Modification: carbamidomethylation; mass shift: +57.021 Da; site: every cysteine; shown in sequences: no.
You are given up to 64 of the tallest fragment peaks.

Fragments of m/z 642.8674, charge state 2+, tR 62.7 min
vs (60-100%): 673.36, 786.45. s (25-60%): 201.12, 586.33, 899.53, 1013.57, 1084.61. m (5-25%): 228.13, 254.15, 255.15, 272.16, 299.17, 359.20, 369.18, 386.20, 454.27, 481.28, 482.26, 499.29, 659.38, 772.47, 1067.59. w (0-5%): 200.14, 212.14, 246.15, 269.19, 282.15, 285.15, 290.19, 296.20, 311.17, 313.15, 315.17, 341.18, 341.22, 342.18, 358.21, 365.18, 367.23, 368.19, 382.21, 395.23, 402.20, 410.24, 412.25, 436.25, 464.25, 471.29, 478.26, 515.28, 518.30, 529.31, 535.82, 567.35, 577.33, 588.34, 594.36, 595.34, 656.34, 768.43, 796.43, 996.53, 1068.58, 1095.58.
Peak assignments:
- 359.20: y3 +SPR
- 529.31: y4 +K[Acetyl]
- 586.33: y5 +G
- 673.36: y6 +S
- 786.45: y7 +L
- 899.53: y8 +L
- 1084.61: y10 +AN
- 201.12: b2 +TV
- 386.20: b4 +AN
- 499.29: b5 +L
- 255.15: y2-NH3
- 342.18: y3-NH3
- 768.43: y7-H2O
- 1067.59: y10-NH3
- 254.15: b3-H2O
- 368.19: b4-H2O
- 369.18: b4-NH3
- 481.28: b5-H2O
- 482.26: b5-NH3
- 594.36: b6-H2O
- 595.34: b6-NH3
- 996.53: b10-NH3
- 358.21: a4
- 471.29: a5
- 200.14: NL-CO internal
- 228.13: NL internal
- 285.15: VAN internal
- 299.17: ANL internal
- 315.17: SGK[Acetyl] internal
- 341.22: NLL internal
- 402.20: SGK[Acetyl]S internal
- 412.25: ANLL internal
Suggested sequence: TVANLLSGK[Acetyl]SPR
Est. probability: 0.99
Mods: acetylation on K9; Elemental formula: C55H97N17O18; Matched intensity: 79%; Bond coverage: 7 of 11; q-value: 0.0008; Taxon: Homo sapiens; Neutral mass: 1283.720 Da; Order not fixed by the main ion series: T1-V2, A3-N4, S10-R12

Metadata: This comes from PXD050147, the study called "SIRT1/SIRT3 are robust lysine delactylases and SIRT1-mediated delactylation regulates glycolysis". Origin (species): Homo sapiens. Conditions of this sample: strain: HepG2; material: cells; health: hepatoblastoma; genotype: wild type; extract: lysine acetylation peptide enrichment (pan anti-Kac). Digested with trypsin. Precursors were fragmented using HCD; instrument: Q Exactive HF.